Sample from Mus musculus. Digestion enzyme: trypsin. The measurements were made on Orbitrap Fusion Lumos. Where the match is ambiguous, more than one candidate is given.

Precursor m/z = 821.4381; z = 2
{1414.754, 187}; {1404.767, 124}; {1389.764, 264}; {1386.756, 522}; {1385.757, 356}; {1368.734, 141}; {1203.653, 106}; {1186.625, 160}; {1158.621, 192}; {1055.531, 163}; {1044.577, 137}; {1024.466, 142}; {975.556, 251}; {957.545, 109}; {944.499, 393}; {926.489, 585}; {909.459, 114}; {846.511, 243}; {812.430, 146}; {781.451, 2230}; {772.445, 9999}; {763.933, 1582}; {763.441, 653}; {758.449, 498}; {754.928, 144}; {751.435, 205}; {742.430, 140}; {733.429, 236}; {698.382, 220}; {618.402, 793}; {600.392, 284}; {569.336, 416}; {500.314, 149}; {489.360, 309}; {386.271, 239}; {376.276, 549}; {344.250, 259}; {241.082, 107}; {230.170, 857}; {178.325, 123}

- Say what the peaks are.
  y1 (376.28) | y2 (489.36) | y3 (618.40) | y4 (733.43) | y5 (846.51) | y6 (975.56) | b1 (386.27) | b2 (500.31) | b6 (1024.47) | y3-H2O (600.39) | y6-H2O (957.55) | y7-H3PO4 (1044.58) | y8-H3PO4 (1158.62) | b3-H3PO4 (569.34) | b4-H3PO4 (698.38) | b6-H3PO4 (926.49) | b7-H3PO4 (1055.53) | precursor-H3PO4++ (772.45) | precursor-H2O++ (812.43) | cleaved tag (230.17)

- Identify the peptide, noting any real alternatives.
  (tmt)-RNS(ph)EIDELK(tmt) [0.99]